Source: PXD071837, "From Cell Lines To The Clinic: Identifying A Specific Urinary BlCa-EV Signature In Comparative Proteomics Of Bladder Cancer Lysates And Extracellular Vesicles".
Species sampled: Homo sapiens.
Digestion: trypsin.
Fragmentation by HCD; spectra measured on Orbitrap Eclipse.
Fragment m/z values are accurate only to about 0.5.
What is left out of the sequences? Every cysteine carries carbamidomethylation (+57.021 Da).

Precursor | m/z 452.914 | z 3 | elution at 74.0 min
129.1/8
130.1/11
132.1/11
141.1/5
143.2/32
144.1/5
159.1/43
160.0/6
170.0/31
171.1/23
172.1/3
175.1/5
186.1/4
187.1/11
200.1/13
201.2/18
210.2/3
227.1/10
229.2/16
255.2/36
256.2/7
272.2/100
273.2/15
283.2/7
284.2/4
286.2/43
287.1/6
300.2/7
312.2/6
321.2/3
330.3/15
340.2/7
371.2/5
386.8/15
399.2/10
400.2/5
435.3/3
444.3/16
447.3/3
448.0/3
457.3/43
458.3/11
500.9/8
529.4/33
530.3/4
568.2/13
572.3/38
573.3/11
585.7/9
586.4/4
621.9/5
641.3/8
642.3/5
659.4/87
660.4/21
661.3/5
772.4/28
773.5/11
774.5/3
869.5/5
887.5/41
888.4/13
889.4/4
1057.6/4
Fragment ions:
y(2): 272.2
y(6): 659.4
imm(W): 159.1
y(4): 457.3
y(8): 887.5
y(5): 572.3
y(2)-17: 255.2
y(10)^2+: 529.4
y(7): 772.4
y(6) iso1: 660.4
y(8)^2+: 444.3
y(4)^2+: 229.2
y(7)^2+: 386.8
y(6)^2+: 330.3
y(8) iso1: 888.4
b(5)-17: 568.2
y(4) iso1: 458.3
y(7) iso1: 773.5
y(5) iso1: 573.3
y(11)^2+: 585.7
y(9)^2+: 500.9
y(6)-18: 641.3
b(2): 300.2
y(8)-18: 869.5
y(1): 175.1
y(10): 1057.6
y(8)-18^2+: 435.3
y(6)-18^2+: 321.2
Candidate sequences: {"WIGLDLSN(+0.98)GKPR": 0.90}
Modifications: deamidation on N8; Monoisotopic mass: 1355.7197 Da; Matched intensity: 65%; Protein: T-complex protein 1 subunit alpha (TCP1, P17987); Location: 485-496; Species: Homo sapiens; Order taken from the database: G9-K10